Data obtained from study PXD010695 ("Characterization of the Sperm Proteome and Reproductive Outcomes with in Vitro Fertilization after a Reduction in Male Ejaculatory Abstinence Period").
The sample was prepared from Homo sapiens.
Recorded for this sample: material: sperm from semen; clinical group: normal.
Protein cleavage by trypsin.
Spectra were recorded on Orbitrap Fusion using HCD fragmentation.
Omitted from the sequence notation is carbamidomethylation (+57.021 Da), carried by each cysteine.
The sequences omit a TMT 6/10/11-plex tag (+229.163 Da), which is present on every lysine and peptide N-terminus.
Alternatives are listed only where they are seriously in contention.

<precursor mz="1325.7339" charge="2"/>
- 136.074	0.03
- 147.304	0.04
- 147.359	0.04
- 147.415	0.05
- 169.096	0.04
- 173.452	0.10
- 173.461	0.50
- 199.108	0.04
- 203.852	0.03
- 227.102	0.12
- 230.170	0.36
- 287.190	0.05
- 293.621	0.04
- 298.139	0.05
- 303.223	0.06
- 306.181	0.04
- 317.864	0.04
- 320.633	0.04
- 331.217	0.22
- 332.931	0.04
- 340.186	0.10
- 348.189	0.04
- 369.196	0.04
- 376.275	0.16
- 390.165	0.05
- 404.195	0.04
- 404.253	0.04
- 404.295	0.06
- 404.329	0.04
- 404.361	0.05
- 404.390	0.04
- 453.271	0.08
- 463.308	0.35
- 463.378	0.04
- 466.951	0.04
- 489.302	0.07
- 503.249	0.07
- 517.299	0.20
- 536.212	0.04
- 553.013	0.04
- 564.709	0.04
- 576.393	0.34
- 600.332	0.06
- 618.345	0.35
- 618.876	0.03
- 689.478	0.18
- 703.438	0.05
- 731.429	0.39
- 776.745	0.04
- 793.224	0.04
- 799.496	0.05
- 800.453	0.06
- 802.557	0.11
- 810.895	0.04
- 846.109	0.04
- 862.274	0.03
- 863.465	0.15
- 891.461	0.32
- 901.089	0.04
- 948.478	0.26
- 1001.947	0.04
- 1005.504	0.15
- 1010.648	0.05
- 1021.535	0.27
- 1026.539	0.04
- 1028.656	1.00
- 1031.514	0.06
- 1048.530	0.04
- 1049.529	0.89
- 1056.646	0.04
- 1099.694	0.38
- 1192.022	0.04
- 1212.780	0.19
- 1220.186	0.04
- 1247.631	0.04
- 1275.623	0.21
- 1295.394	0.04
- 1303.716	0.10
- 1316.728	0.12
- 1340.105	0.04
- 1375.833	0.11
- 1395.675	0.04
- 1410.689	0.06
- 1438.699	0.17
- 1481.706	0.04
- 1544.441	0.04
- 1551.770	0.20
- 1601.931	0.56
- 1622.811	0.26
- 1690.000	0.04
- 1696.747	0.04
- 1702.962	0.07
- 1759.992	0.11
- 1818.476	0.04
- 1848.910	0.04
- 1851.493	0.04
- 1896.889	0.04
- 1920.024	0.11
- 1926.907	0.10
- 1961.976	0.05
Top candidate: TWTLCGTPEYLAPEIILSK [0.99]
PTMs: only the fixed ones | Calculated monoisotopic mass: 2649.4494 Da | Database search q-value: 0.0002 | Observed mass: 2649.453 Da
Peak assignments:
- 136.074: Y immonium
- 169.096: internal AP
- 199.108: internal TP
- 227.102: internal PE
- 230.170: tag ion
- 298.139: internal APE
- 303.223: a1
- 331.217: b1
- 340.186: internal PEI
- 348.189: internal YLA
- 376.275: y1
- 390.165: internal PEY
- 453.271: internal PEII
- 463.308: y2
- 489.302: a2
- 503.249: internal PEYL
- 517.299: b2
- 576.393: y3
- 600.332: b3-18
- 618.345: b3
- 689.478: y4
- 703.438: a4
- 731.429: b4
- 802.557: y5
- 863.465: a5
- 891.461: b5
- 948.478: b6
- 1010.648: y7-18
- 1021.535: a7
- 1028.656: y7
- 1031.514: b7-18
- 1049.529: b7
- 1099.694: y8
- 1212.780: y9
- 1247.631: a9
- 1275.623: b9
- 1316.728: precursor-18^2
- 1375.833: y10
- 1410.689: a10
- 1438.699: b10
- 1551.770: b11
- 1601.931: y12
- 1622.811: b12
- 1702.962: y13
- 1759.992: y14
- 1848.910: b14
- 1920.024: y15
- 1961.976: b15